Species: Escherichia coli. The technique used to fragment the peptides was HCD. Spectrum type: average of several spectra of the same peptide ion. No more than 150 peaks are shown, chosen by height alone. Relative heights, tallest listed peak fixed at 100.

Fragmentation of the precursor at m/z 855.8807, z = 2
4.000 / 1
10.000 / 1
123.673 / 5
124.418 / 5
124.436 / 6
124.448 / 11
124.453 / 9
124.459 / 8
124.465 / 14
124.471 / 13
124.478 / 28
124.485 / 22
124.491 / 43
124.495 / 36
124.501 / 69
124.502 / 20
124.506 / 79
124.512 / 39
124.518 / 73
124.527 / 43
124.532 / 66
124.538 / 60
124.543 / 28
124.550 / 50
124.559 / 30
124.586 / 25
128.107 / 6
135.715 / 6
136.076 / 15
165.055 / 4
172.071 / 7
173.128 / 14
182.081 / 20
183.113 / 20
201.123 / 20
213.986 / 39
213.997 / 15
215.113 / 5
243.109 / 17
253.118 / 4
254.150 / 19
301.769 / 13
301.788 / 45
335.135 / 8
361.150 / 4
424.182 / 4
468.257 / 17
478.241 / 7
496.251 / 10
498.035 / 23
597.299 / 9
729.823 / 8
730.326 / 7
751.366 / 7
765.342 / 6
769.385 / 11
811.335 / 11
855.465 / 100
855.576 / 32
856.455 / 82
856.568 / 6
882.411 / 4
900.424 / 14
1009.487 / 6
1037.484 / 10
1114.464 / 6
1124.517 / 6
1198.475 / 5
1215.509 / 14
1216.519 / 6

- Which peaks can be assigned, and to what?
  182.081 is y1 +Y, 253.118 is y2 +A, 424.182 is y4 +NG, 811.335 is y7 +HSY, 1114.464 is y10 +TAM, 1215.509 is y11 +T, 201.123 is b2 +VT, 496.251 is b5 +ASH, 597.299 is b6 +T, 769.385 is b8 +TA, 900.424 is b9 +M, 1037.484 is b10 +H, 1124.517 is b11 +S, 729.823 is b14(2+) +YNG, 765.342 is b15(2+) +A, 1198.475 is y11-NH3, 183.113 is b2-H2O, 254.150 is b3-H2O, 478.241 is b5-H2O, 751.366 is b8-H2O, 882.411 is b9-H2O, 173.128 is a2, 468.257 is a5, 1009.487 is a10, 136.076 is immonium Y, 730.326 is b14(2+) iso1, 1216.519 is y11 iso1

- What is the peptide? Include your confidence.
  #1 VTASHTTAMHSYNGAY 99%

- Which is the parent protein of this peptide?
  Cytosine deaminase (codA, P25524), residues 243 to 258.

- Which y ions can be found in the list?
  y1, y2, y4, y7, y10 and y11.

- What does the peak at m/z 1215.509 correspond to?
  Ion: y11. m/z: 1215.509. Corresponds to the last 11 residues (TTAMHSYNGAY), charge 1+.

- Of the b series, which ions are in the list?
  b2, b5, b6, b8, b9, b10, b11, b14 and b15.